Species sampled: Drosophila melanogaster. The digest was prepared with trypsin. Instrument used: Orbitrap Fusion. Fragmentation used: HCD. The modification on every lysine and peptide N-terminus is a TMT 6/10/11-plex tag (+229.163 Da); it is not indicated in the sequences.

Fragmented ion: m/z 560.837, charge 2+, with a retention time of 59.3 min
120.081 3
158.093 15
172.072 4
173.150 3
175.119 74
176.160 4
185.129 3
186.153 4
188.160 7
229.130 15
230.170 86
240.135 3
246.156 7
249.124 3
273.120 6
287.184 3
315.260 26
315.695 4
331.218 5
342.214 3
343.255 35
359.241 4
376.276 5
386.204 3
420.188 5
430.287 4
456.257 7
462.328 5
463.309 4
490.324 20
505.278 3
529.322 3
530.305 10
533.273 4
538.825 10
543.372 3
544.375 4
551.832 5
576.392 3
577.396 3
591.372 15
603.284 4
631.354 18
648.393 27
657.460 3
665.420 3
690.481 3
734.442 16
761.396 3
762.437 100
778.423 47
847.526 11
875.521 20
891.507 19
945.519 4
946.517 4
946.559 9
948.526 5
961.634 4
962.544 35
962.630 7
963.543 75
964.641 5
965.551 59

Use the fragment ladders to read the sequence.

Precursor record: m/z 560.837 | charge 2+ | neutral mass 1119.659 Da.

Reading from the C-terminal end, the y series starts at water plus a proton (19.018):
y1 175.119: +156.101 = R
y2 246.156: +71.037 = A
y3 359.241: +113.085 = L/I
y5 530.305: +171.064 = possibly G + N (order not shown)
y6 631.354: +101.049 = T
y7 778.423: +147.069 = F
Step from the last y ion to MH+: 342.24 = L/I with the terminal +229.16

Take a proton (1.007) as the start and read the b series from the N-terminus:
b1 343.255: +342.248 = L/I with the terminal +229.16
b2 490.324: +147.069 = F
b3 591.372: +101.048 = T
b4 648.393: +57.021 = G
b5 762.437: +114.044 = N
b6 875.521: +113.084 = L/I
b7 946.559: +71.038 = A
From the final b ion to the full peptide (MH+, water subtracted): 156.10 = R

The peptide in the match is LFTGNIAR, at 1119.660 Da by calculation. The steps do not tell L from I, so the letters chosen there are not shown by the ladders.

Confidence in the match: 99%
Explained peaks:
| m/z | ion |
|---|---|
| 120.08 | immonium F |
| 158.09 | y1-17 |
| 172.07 | internal GN |
| 175.12 | y1 |
| 185.13 | internal IA |
| 229.13 | y2-17 |
| 230.17 | whole tag |
| 246.16 | y2 |
| 249.12 | internal FT |
| 273.12 | internal TGN |
| 315.26 | a1 |
| 342.21 | y3-17 |
| 343.26 | b1 |
| 359.24 | y3 |
| 386.20 | internal TGNI |
| 420.19 | internal FTGN |
| 456.26 | y4-17 |
| 462.33 | a2 |
| 490.32 | b2 |
| 530.31 | y5 |
| 551.83 | precursor-18^2 |
| 591.37 | b3 |
| 631.35 | y6 |
| 648.39 | b4 |
| 734.44 | a5 |
| 761.40 | y7-17 |
| 762.44 | b5 |
| 778.42 | y7 |
| 847.53 | a6 |
| 875.52 | b6 |
| 946.56 | b7 |